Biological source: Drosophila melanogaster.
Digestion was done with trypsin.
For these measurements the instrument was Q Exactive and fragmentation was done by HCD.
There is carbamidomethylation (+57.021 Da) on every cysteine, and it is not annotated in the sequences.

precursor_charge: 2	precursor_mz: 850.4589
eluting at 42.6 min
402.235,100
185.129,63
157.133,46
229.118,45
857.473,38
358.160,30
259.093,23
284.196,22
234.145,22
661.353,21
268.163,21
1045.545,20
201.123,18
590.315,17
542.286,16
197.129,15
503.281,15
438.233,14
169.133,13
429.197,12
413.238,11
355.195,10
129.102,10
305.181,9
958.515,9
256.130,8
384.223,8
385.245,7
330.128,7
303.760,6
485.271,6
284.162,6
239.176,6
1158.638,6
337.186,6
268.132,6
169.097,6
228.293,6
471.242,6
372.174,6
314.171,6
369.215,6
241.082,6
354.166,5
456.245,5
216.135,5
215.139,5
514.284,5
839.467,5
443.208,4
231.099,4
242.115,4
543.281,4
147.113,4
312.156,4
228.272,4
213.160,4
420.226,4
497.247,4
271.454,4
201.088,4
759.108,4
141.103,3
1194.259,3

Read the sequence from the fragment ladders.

The precursor sits at m/z 850.4589 with charge 2+, so the neutral mass is 1698.903 Da.

y ions, from the C-terminus, starting at water plus a proton (19.018):
y1 147.113: +128.095 = K
y2 234.145: +87.032 = S
y3 305.181: +71.036 = A
y4 402.235: +97.054 = P
y5 503.281: +101.046 = T
y6 590.315: +87.034 = S
y7 661.353: +71.038 = A
y9 857.473: +196.120 = a gap that could be P + V
y10 958.515: +101.042 = T
y11 1045.545: +87.030 = S
y12 1158.638: +113.093 = L/I
Final y -> MH+: 541.27 = a stretch that the mass alone does not identify

From the N-terminus, the b series, with one proton (1.007) as its origin:
b2 185.129: +184.122 = a gap that could be A + L/I
b3 284.196: +99.067 = V
b4 413.238: +129.042 = E
b5 542.286: +129.048 = E

These singly charged ions give only part of the sequence: (184.122 Da)VEELST(196.120 Da)ASTPASK. Mass does not tell L from I, so L stands for either.

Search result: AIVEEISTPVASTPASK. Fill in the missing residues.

AI accounts for the 184.122 gap (calc. 184.121).
PV accounts for the 196.120 gap (calc. 196.121).
Its calculated mass is 1698.904 Da, and the precursor gives 1698.903.

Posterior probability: 0.99
Ions assigned:
mz,ion
129.102,y1-H2O
141.103,int(PA-CO)
147.113,y1
157.133,a2
169.097,int(PA)
169.133,int(PV-CO)
185.129,b2
197.129,int(PV)
201.123,int(IS)
213.160,int(IV)
216.135,y2-H2O
229.118,int(VE)
231.099,int(EE-CO)
234.145,y2
241.082,int(EE-H2O)
256.130,int(PAS)
259.093,int(EE)
268.163,int(PVA)
284.196,b3
305.181,y3
354.166,int(EEI-H2O)
355.195,int(PVAS)
358.160,int(VEE)
369.215,int(TPVA)
372.174,int(EEI)
384.223,y4-H2O
385.245,a4
402.235,y4
413.238,b4
456.245,int(PVAST)
471.242,int(IVEE)
485.271,y5-H2O
503.281,y5
514.284,a5
542.286,b5
590.315,y6
661.353,y7
839.467,y9-H2O
857.473,y9
958.515,y10
1045.545,y11
1158.638,y12